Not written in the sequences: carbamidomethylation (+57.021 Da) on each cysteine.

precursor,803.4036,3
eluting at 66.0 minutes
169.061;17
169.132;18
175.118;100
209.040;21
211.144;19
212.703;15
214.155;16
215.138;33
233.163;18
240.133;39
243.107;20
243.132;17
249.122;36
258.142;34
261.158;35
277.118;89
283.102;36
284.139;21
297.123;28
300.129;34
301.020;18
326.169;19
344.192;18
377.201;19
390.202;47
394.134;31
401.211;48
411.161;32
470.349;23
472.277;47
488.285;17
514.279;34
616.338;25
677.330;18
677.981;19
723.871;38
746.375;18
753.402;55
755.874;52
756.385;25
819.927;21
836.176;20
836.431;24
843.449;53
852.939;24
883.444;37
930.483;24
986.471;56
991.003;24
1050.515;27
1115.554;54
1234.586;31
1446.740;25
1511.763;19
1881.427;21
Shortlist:
1. EGNQLVEKPWLDVM(+15.99)HQVVDR [0.90]
Formula: C105H166N30O33S
Bonds covered: 6 of 19
From protein: Putative NADH-quinone oxidoreductase, subunit G (NITMOv2_0163, A0A0K2G6N0)
Taxon: Nitrospira moscoviensis
Neutral mass: 2407.189 Da
Explained peaks:
175.118,y1
753.402,y6
755.874,y12++
723.871,y12-CH4SO++
283.102,b3-H2O
300.129,internal-GNQ
411.161,b4-H2O
616.338,y5
1446.740,y12-CH4SO
836.431,y7-CH4SO
819.927,y13++
377.201,y6++
746.375,b13-NH3++
169.061,b2-H2O
488.285,y4
Likely co-fragmented peptide: FELVGQSPAMQQLR, charge 2, m/z 802.41; its peaks: b2 277.118, b3 390.202, y7 843.449, y8 930.483, y10 1115.554

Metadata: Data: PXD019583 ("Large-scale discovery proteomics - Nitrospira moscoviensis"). The sample was obtained from Nitrospira moscoviensis. Sample details: run type: fraction series; strain: M-1; genome: NZ_CP011801.1; material: cells; medium: NOB mineral salts medium with nitrite; setting: membrane bioreactor, steady state; extract: soluble protein fraction, high pH reversed-phase fractionated; fraction: high pH fraction 6. Digest: trypsin. Tandem mass spectra were obtained on Q Exactive.